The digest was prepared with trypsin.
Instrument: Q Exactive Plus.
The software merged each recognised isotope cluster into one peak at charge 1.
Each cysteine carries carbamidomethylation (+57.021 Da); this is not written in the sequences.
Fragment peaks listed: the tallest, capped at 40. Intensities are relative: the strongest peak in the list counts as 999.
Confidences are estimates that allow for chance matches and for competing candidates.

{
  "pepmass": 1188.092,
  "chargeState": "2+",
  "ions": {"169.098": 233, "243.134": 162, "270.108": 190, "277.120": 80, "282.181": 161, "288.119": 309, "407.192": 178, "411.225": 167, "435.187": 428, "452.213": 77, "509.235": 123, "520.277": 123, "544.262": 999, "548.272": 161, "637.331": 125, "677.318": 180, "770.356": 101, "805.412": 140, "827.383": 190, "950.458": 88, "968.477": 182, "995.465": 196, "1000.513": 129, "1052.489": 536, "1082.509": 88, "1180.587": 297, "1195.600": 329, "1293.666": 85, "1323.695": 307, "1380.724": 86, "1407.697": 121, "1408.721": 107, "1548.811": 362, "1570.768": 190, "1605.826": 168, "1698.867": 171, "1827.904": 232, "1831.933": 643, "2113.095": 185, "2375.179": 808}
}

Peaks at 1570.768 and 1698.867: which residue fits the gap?
With a residue mass of 128.095, lysine (K) matches the gap of 128.099.

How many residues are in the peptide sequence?
It has 22 residues.

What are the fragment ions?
[(544.262, "y5"), (770.356, "y7"), (827.383, "y8"), (995.465, "y10"), (1052.489, "y11"), (1180.587, "y12"), (1293.666, "y13"), (1407.697, "y14"), (1570.768, "y15"), (1698.867, "y16"), (1827.904, "y17"), (288.119, "b3"), (435.187, "b4"), (548.272, "b5"), (677.318, "b6"), (805.412, "b7"), (968.477, "b8"), (1082.509, "b9"), (1195.600, "b10"), (1323.695, "b11"), (1380.724, "b12"), (1548.811, "b14"), (1605.826, "b15"), (1831.933, "b17"), (1000.513, "b19 2+"), (2113.095, "b20"), (270.108, "b3-H2O"), (950.458, "b8-H2O"), (407.192, "a4"), (520.277, "a5"), (2375.179, "parent"), (169.098, "internal PA"), (243.134, "internal IE"), (277.120, "internal EF"), (282.181, "internal PAI"), (411.225, "internal EPAI"), (452.213, "internal PAGPE")]

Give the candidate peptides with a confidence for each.
ASEFIEKYNLKGPAGPEPAIED (secure, 99%)